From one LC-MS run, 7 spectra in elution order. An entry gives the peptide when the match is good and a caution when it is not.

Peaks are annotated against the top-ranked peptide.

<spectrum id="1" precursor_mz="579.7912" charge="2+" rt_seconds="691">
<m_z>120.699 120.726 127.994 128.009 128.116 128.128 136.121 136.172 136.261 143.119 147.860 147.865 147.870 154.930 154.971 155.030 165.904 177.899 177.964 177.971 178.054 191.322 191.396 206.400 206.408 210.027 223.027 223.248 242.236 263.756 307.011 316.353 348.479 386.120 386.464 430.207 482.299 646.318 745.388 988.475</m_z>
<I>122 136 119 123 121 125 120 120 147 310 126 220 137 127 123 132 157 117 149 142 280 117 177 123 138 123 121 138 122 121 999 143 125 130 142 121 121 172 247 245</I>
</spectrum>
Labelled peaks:
y5: 646.318
y6: 745.388
y8: 988.475
a2: 143.119
Ranking:
* AVNEVNEQQK: fair
Precursor neutral mass: 1157.568 Da

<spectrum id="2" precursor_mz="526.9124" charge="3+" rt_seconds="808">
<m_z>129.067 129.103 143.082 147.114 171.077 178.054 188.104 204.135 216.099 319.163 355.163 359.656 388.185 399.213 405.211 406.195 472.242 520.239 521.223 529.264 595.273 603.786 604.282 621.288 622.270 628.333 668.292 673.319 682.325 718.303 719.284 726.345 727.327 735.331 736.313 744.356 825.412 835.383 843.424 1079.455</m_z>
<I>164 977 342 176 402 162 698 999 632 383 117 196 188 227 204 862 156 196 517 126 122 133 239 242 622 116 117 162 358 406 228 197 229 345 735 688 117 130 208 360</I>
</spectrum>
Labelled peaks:
y1: 147.114
y2: 204.135
y3: 319.163
y4: 406.195
y5: 521.223
y6: 622.270
y7: 736.313
y8: 835.383
y10: 1079.455
y11^2: 604.282
y13^2: 682.325
b2: 216.099
b7: 744.356
b8: 843.424
y1-18: 129.103
y4-18: 388.185
y7-18: 718.303
y7-17: 719.284
y7-18^2: 359.656
y11-18^2: 595.273
y13-18^2: 673.319
b4-17: 355.163
b7-18: 726.345
b7-17: 727.327
b8-18: 825.412
a2: 188.104
int VKDE: 472.242
Ranking:
* NTGVKDEVNTDSN[Deamidated]GK: firm
Calculated mass: 1577.7169 Da
Precursor error: -1.0 ppm
Share of listed intensity explained: 79%
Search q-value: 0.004
Protein's organism: Kuenenia stuttgartiensis
Precursor neutral mass: 1577.715 Da

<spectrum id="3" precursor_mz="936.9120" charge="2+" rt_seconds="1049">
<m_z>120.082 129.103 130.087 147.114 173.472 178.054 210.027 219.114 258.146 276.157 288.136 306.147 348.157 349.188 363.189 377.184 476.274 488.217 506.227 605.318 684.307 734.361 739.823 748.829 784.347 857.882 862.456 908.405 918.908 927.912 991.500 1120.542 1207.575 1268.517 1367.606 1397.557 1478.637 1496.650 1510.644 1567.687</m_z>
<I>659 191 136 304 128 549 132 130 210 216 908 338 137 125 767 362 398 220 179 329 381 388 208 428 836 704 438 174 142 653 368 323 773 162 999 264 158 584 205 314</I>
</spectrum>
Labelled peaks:
y1: 147.114
y2: 276.157
y3: 363.189
y4: 476.274
y5: 605.318
y6: 734.361
y7: 862.456
y8: 991.500
y9: 1120.542
y10: 1207.575
y11: 1367.606
y11^2: 684.307
y12: 1496.650
y12^2: 748.829
y13: 1567.687
y13^2: 784.347
y14^2: 857.882
y15^2: 908.405
b3: 306.147
b4: 377.184
b5: 506.227
b11: 1268.517
b12: 1397.557
b13: 1510.644
y1-18: 129.103
y1-17: 130.087
y2-18: 258.146
y12-18: 1478.637
y12-18^2: 739.823
b3-18: 288.136
b5-18: 488.217
a4: 349.188
p-18^2: 927.912
int FA: 219.114
int FAE: 348.157
Imm-F: 120.082
Ranking:
* GTFAEC[Carbamidomethyl]SEEKEELSEK: firm
Calculated mass: 1871.8095 Da
Precursor error: -0.0 ppm
Share of listed intensity explained: 94%
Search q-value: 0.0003
Protein's organism: Kuenenia stuttgartiensis
Precursor neutral mass: 1871.809 Da

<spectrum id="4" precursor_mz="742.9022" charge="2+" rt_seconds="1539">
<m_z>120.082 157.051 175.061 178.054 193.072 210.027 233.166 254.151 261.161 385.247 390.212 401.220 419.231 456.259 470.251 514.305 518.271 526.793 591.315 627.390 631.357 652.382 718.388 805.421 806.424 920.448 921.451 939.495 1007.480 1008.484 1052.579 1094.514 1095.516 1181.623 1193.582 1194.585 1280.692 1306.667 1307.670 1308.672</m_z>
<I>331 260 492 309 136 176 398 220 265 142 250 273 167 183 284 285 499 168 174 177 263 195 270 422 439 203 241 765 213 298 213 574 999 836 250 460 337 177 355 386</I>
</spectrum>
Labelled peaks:
b4: 456.259
b6: 652.382
b9: 939.495
b9^2: 470.251
b10: 1052.579
b10^2: 526.793
b11: 1181.623
b11^2: 591.315
b12: 1280.692
Ranking:
* ARIDPVTGEIEVVS: good
Calculated mass: 1483.7882 Da
Precursor error: +1.1 ppm
Share of listed intensity explained: 24%
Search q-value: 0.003
Protein's organism: Kuenenia stuttgartiensis
Precursor neutral mass: 1483.790 Da

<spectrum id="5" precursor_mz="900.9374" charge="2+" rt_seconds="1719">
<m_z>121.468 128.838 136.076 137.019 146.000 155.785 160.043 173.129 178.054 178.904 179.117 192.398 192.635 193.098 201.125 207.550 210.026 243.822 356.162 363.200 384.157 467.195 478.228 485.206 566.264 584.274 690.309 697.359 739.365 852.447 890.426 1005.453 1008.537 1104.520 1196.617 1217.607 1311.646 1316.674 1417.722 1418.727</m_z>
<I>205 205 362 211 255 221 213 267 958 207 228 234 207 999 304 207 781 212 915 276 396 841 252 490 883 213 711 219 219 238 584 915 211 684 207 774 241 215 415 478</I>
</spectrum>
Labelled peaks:
y3: 363.200
y4: 478.228
y6: 690.309
y8: 890.426
y9: 1005.453
y10: 1104.520
y11: 1217.607
y12: 1316.674
y13: 1417.722
b2: 384.157
b3: 485.206
b4: 584.274
b5: 697.359
b3-18: 467.195
b4-18: 566.264
a1: 193.098
a2: 356.162
int TV-28: 173.129
int TV: 201.125
Imm-Y: 136.076
y13 13C: 1418.727
Ranking:
* [Carbamidomethyl]-YYTVLVDSLPDDTSR: fair
Precursor neutral mass: 1799.860 Da

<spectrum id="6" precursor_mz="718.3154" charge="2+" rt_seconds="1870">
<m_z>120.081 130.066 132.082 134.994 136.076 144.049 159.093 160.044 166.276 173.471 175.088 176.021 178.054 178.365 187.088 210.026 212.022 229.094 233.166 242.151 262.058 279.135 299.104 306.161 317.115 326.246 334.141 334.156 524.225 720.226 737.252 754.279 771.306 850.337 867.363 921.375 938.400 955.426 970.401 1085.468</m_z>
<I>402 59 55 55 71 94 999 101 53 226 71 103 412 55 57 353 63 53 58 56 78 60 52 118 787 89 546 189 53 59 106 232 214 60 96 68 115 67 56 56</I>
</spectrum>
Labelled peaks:
y2: 334.141
b2: 229.094
b7: 771.306
b9: 955.426
b7-17: 754.279
b8-17: 867.363
b9-17: 938.400
b10-17: 1085.468
int FW-28: 306.161
int FW: 334.156
Imm-F: 120.081
Imm-W: 159.093
Ranking:
* NNNQDNAIAFWE: fair
Precursor neutral mass: 1434.616 Da

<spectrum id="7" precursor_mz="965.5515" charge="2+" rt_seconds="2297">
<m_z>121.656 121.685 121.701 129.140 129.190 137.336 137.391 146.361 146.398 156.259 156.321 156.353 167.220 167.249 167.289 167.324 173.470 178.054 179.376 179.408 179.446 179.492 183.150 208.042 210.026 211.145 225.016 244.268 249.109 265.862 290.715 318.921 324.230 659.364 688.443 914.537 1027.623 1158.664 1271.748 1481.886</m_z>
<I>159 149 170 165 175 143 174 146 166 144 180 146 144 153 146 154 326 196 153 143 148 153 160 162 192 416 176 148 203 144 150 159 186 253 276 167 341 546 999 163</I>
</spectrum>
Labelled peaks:
y2: 249.109
y6: 659.364
b6: 688.443
b8: 914.537
b9: 1027.623
b10: 1158.664
b11: 1271.748
b13: 1481.886
int LPL: 324.230
Ranking:
* KGIIIYPEIMLPLISTE: good
Calculated mass: 1929.0897 Da
Precursor error: -0.6 ppm
Share of listed intensity explained: 37%
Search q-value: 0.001
Protein's organism: Kuenenia stuttgartiensis
Precursor neutral mass: 1929.088 Da

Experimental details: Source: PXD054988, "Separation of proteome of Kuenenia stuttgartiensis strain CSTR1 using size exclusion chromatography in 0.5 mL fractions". Material from Candidatus Kuenenia stuttgartensis was analysed. Cell extract of the anammox bacterium Kuenenia stuttgartiensis strain CSTR1 was separated by size exclusion chromatography into 0.5 mL fractions. Each fraction and the crude extract were analysed by shotgun proteomics to map protein elution profiles. French press lysis, SEC (Superdex 200, 100 mM ammonium bicarbonate), GAPDH internal standard, DTT/IAA, trypsin digestion, C18 desalting, nano-LC-MS/MS on Orbitrap Fusion, 60 min gradient. Experimental condition: run type: fraction series; strain: CSTR1; material: cell extract; extract: size exclusion fraction F3 (0.5 mL); fraction: F3. Proteolytic enzyme: trypsin. The mass spectrometer used was Orbitrap Fusion, with HCD as the fragmentation method.